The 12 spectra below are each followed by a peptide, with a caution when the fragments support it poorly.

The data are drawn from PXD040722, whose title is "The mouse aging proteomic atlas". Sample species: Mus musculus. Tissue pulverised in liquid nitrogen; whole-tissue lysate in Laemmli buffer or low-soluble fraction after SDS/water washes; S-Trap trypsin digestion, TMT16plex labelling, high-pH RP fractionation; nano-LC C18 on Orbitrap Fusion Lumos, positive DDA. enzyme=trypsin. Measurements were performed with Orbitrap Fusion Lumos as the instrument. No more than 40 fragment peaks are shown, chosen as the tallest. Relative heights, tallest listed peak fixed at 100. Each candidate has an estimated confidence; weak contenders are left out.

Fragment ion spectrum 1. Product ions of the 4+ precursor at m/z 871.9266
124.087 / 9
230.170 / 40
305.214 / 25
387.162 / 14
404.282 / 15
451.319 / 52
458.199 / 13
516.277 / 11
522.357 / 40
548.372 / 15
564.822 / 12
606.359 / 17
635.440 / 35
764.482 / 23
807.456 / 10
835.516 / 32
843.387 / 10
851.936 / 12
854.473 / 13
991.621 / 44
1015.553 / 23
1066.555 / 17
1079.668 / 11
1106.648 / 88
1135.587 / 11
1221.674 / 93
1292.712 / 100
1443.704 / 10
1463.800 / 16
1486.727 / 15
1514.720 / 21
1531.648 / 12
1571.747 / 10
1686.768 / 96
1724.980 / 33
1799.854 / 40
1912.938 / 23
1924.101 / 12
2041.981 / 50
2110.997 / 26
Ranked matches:
  [+304.2071]-VNK[+304.2071]EC[+45.9877]C[+45.9877]HGDLLEC[+47.9847]ADDRAELAK[+304.2071]	tentative
Explained peaks: intact tag 305.214; int(DDR) 387.162; b1 404.282; y1 451.319; int(ADDR) 458.199; y2 522.357; y3 635.440; y4 764.482; y5 835.516; y6 991.621; b4 1079.668; y7 1106.648; y8 1221.674; y9 1292.712; y10 1443.704; a7 1486.727; b7 1514.720; b8 1571.747; b9 1686.768; b10 1799.854; b11 1912.938; b12 2041.981

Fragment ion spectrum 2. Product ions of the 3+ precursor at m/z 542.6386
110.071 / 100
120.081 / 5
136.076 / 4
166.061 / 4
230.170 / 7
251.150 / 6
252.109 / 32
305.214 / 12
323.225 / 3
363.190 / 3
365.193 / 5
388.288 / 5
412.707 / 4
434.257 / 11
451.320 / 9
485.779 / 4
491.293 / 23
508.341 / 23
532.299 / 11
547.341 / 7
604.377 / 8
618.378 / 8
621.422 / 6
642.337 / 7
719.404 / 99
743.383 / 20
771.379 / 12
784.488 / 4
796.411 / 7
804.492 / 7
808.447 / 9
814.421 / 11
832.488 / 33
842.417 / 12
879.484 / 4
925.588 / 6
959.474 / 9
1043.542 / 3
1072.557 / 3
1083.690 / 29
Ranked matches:
  [TMTpro]-EIAEAYLGK[TMTpro] plus an aluminium ion in place of three protons (+23.958 Da), site not determined	fairly confident
Explained peaks: immonium Y 136.076; intact tag 305.214; b1 434.257; y1 451.320; y2 508.341; b2 547.341; b3 618.378; y3 621.422; a4 743.383; b4 771.379; y4 784.488; a5 814.421; b5 842.417

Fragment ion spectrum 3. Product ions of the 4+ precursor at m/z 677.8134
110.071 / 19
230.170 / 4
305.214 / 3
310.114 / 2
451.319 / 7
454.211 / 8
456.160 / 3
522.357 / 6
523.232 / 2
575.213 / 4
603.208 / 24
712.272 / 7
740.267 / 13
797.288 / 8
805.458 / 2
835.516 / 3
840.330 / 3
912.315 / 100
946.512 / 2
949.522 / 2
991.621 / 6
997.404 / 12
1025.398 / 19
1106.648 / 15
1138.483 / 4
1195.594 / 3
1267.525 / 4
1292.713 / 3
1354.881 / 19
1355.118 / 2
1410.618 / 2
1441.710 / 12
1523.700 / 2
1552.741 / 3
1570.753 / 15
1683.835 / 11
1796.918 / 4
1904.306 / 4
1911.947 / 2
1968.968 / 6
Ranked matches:
  [+304.2071]-C[+45.9877]C[+45.9877]HGDLLEC[+45.9877]ADDRAELAK[+304.2071]	fairly confident
Explained peaks: immonium H 110.071; intact tag 305.214; int(HGD) 310.114; y1 451.319; b1 454.211; y2 522.357; a2 575.213; b2 603.208; a3 712.272; b3 740.267; b4 797.288; y5 835.516; b5 912.315; y6 991.621; a6 997.404; b6 1025.398; y7 1106.648; b7 1138.483; b8 1267.525; y9 1292.713; y10 1441.710; y11-H2O 1552.741; y11 1570.753; y12 1683.835; y13 1796.918; y14 1911.947; y15 1968.968

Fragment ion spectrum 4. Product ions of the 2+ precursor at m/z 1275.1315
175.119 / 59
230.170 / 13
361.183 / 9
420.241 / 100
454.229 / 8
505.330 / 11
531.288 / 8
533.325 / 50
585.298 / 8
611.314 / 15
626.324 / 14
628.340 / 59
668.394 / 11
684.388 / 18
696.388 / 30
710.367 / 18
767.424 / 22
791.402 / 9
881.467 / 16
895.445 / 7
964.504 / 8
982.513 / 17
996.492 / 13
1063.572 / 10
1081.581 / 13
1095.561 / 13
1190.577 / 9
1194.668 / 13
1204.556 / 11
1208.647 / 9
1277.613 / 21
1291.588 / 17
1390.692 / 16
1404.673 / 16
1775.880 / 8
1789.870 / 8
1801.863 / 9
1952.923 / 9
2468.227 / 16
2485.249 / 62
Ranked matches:
  [TMTpro]-DLYANN[Deamidated]VLSGGTTM[Oxidation]YPGIADR	confident
Explained peaks: y1 175.119; y3 361.183; b1 420.241; int(PGIAD) 454.229; a2 505.330; y5 531.288; b2 533.325; y6-NH3 611.314; y6 628.340; a3 668.394; b3 696.388; b4 767.424; y7 791.402; b5 881.467; b6 996.492; b7 1095.561; y12-CH4SO 1190.577; b8 1208.647; y13-CH4SO 1277.613; y14-CH4SO 1390.692; y18-CH4SO 1789.870; y19-CH4SO 1952.923

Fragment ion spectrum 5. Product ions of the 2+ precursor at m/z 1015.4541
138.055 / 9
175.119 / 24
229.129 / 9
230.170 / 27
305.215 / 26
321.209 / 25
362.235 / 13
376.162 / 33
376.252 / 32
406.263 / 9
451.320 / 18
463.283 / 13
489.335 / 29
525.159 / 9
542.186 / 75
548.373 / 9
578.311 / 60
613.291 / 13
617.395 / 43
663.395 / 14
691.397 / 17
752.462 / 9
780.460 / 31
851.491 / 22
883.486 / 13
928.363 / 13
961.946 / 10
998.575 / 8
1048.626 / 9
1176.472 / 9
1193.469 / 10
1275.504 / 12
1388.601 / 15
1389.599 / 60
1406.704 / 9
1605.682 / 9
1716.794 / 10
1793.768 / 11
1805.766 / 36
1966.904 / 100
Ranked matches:
  [+304.2071]-GTDIM[+15.9949]YTGTLDC[+45.9877]W[+31.9898]R	tentative
Explained peaks: y1 175.119; intact tag 305.215; b1 362.235; y2-NH3 376.162; b2 463.283; y3-NH3 525.159; y3 542.186; b3 578.311; a4 663.395; b4 691.397; y7 928.363; y10-CH4SO 1275.504; y11-CH4SO 1388.601

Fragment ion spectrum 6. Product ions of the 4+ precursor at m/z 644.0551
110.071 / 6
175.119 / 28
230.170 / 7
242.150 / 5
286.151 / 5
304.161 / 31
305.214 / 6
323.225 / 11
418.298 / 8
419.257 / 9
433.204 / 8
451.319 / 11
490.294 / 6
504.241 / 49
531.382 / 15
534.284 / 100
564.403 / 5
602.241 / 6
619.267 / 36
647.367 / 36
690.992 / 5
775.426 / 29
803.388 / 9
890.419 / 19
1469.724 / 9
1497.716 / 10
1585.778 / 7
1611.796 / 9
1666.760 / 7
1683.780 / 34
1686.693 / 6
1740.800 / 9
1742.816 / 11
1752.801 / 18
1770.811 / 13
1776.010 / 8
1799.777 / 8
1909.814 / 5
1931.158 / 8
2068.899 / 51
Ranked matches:
  [TMTpro]-NDLQLQVQSEADSLADAEER with a calcium ion in place of two protons (+37.947 Da) (unlocalised)	fairly confident
Explained peaks: y1 175.119; int(LQ) 242.150; y2-H2O 286.151; y2 304.161; intact tag 305.214; b1 419.257; y3 433.204; y4 504.241; b2 534.284; y5-NH3 602.241; y5 619.267; b3 647.367; b4 775.426; y7 803.388; y8 890.419; a10 1469.724; b10 1497.716; b12-NH3 1666.760; b12 1683.780; a13 1742.816; b13-H2O 1752.801; b13 1770.811; y17-NH3 1909.814

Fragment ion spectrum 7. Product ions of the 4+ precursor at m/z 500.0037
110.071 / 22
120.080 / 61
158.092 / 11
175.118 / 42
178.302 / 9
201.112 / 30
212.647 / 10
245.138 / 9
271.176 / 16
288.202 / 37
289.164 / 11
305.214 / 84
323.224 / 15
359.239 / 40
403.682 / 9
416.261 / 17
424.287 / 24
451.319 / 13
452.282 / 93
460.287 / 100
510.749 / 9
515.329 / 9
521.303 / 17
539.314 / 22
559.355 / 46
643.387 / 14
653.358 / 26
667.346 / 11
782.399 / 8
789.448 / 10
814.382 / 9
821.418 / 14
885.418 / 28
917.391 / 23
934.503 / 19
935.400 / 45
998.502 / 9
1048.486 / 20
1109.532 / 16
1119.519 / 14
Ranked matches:
  [TMTpro]-FSNEEIAM[Oxidation]ATVTALR with an aluminium ion in place of three protons (+23.958 Da); the site is not settled	fairly confident
Explained peaks: immonium F 120.080; y1-NH3 158.092; y1 175.118; y2-NH3 271.176; y2 288.202; intact tag 305.214; y3 359.239; a1 424.287; b1 452.282; y4 460.287; b2-H2O 521.303; b2 539.314; y5 559.355; b3 653.358; b5-H2O 917.391; b5 935.400; b6 1048.486; b7 1119.519

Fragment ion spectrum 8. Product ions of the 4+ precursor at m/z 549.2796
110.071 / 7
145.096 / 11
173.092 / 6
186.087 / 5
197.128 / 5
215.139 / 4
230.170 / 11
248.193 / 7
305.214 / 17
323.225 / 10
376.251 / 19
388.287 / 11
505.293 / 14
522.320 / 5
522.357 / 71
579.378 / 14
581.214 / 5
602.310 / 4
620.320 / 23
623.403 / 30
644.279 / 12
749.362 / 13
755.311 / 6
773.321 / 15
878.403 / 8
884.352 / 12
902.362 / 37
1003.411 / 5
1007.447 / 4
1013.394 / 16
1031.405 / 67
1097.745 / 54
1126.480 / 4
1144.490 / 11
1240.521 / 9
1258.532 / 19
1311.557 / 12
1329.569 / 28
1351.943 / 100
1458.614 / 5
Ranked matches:
  [TMTpro]-AEDEEEINAELTAK[TMTpro] plus an aluminium ion in place of three protons (+23.958 Da), site not determined	fairly confident
Explained peaks: int(TA-CO) 145.096; int(TA) 173.092; int(NA) 186.087; int(LT-H2O) 197.128; int(LT) 215.139; intact tag 305.214; b1 376.251; b2 505.293; y2 522.357; b3-H2O 602.310; b3 620.320; y3 623.403; b4-H2O 755.311; b4 773.321; b5-H2O 884.352; b5 902.362; a6 1003.411; b6-H2O 1013.394; b6 1031.405; b7-H2O 1126.480; b7 1144.490; b8-H2O 1240.521; b8 1258.532; b9-H2O 1311.557; b9 1329.569; b10 1458.614

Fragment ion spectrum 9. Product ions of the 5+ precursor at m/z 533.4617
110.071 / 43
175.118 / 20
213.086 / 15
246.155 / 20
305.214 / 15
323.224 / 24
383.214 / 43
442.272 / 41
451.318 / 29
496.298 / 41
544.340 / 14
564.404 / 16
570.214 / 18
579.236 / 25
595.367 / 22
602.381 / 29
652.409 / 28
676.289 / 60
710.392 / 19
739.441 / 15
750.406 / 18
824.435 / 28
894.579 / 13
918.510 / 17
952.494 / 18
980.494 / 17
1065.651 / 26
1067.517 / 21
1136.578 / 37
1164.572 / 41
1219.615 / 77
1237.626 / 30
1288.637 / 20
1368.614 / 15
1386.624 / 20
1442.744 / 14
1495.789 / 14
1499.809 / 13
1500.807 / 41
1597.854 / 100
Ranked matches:
  [+304.2071]-HPLHEW[+31.9898]TC[+45.9877]LPDQNDVIHAR	tentative
Explained peaks: immonium H 110.071; y1 175.118; int(PD) 213.086; y2 246.155; intact tag 305.214; y3 383.214; b1 442.272; y4 496.298; int(PDQND) 570.214; y5 595.367; b3 652.409; y6 710.392; y7 824.435; b5 918.510; y8 952.494; y9 1067.517; b6 1136.578; y10 1164.572; b7-H2O 1219.615; b7 1237.626; b8-H2O 1368.614; b8 1386.624

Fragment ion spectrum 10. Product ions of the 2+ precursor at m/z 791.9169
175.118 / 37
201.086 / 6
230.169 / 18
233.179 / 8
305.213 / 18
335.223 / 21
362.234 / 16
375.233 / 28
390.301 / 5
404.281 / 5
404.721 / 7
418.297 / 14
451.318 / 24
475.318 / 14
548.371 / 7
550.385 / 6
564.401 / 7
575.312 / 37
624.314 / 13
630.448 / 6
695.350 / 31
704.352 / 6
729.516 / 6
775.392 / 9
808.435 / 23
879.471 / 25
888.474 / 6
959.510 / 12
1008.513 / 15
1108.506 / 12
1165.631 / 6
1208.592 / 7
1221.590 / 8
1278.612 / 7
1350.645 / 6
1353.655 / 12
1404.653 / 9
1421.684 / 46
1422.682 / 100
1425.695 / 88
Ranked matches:
  [+304.2071]-GLC[+45.9877]AIAQ[+0.9840]AESLR	fairly confident
Explained peaks: y1 175.118; int(AQ[+0.9840]) 201.086; intact tag 305.213; b1 362.234; y3 375.233; b2 475.318; y5 575.312; b3 624.314; b4 695.350; y6 704.352; y7 775.392; b5 808.435; b6 879.471; y8 888.474; y9 959.510; b7 1008.513; y10 1108.506; b9 1208.592; y11 1221.590

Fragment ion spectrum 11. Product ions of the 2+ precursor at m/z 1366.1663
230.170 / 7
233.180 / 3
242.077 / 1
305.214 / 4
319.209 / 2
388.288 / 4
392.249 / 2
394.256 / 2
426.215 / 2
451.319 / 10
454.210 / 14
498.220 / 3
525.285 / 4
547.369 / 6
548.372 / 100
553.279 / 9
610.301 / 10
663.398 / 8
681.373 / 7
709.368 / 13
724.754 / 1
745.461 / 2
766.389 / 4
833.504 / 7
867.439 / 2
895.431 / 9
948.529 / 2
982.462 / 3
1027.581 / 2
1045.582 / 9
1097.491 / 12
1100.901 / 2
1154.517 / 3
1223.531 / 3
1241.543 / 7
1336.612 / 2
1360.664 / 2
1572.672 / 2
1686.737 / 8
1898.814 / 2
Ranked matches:
  [+304.2071]-C[+45.9877]VGVGESDGSIW[+31.9898]NPDGIDPK[+304.2071]	tentative
Explained peaks: intact tag 305.214; a1 426.215; y1 451.319; b1 454.210; int(PDGID) 498.220; a2 525.285; y2 548.372; b2 553.279; b3 610.301; y3 663.398; a4 681.373; b4 709.368; b5 766.389; y5 833.504; a6 867.439; b6 895.431; y6 948.529; b7 982.462; y7-H2O 1027.581; y7 1045.582; b8 1097.491; b9 1154.517; b10-H2O 1223.531; b10 1241.543; b11-H2O 1336.612; y9-NH3 1360.664; b13 1686.737; b15 1898.814

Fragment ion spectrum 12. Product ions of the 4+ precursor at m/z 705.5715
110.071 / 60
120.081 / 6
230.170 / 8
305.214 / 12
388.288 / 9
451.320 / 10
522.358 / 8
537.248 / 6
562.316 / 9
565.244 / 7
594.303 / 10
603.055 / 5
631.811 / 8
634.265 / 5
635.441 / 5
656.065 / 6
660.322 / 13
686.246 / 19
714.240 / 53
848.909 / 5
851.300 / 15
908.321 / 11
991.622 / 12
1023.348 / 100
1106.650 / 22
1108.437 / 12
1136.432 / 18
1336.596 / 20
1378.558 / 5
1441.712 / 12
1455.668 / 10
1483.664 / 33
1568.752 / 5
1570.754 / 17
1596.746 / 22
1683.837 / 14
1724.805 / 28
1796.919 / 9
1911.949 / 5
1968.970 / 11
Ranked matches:
  [+304.2071]-E[-18.0106]C[+45.9877]C[+45.9877]HGDLLEC[+45.9877]ADDRAELAK[+304.2071]	tentative
Explained peaks: immonium H 110.071; intact tag 305.214; y1 451.320; y2 522.358; a2 537.248; b2 565.244; y3 635.441; a3 686.246; b3 714.240; b4 851.300; b5 908.321; y6 991.622; b6 1023.348; y7 1106.650; a7 1108.437; b7 1136.432; b9 1378.558; y10 1441.712; y11 1570.754; y12 1683.837; y13 1796.919; y14 1911.949; y15 1968.970